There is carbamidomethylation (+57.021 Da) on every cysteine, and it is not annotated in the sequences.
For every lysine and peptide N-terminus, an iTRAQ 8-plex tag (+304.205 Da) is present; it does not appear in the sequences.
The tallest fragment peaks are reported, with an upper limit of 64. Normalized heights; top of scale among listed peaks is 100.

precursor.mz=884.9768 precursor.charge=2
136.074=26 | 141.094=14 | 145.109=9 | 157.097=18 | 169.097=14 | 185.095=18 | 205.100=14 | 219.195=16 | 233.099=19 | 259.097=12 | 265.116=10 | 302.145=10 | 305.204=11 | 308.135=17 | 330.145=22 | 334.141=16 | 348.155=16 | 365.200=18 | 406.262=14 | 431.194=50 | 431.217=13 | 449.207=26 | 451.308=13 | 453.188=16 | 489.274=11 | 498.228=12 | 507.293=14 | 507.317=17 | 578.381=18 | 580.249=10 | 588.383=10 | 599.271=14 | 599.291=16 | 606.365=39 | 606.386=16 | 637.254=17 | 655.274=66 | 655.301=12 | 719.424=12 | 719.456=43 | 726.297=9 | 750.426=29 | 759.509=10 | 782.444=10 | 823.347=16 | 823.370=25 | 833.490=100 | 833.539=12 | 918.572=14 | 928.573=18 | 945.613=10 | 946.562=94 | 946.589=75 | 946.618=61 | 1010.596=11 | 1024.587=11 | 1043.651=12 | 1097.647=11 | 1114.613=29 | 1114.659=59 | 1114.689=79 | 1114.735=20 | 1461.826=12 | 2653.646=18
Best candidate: TTVINLPAPSYTMG
ID confidence: very high, 99%
Mods: only the fixed ones | Calculated mass: 1767.9384 Da | Precursor error: +0.4 ppm | Share of listed intensity explained: 43% | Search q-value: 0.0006 | Order not fixed by the main ion series: P9-Y11, T12-G14
Matched peaks:
mz,ion
136.07,imm(Y)
330.15,int. PSY-H2O
348.16,int. PSY
406.26,b1
449.21,int. PSYT
453.19,y4-H2O
507.32,b2
578.38,a3
580.25,int. PSYTM
606.39,b3
637.25,y6-H2O
655.27,y6
719.46,b4
823.37,y8
833.49,b5
928.57,b6-H2O
946.59,b6
1043.65,b7
1097.65,b8-NH3
1114.69,b8
1461.83,b11

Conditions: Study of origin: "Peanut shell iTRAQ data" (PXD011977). The analysed material came from Arachis hypogaea. Sample details: run type: fraction series; material: shell; extract: high-pH reversed-phase peptide fraction; itraq channels: mixed treatment conditions. Protease for the digest: trypsin. MS/MS acquired on TripleTOF 5600.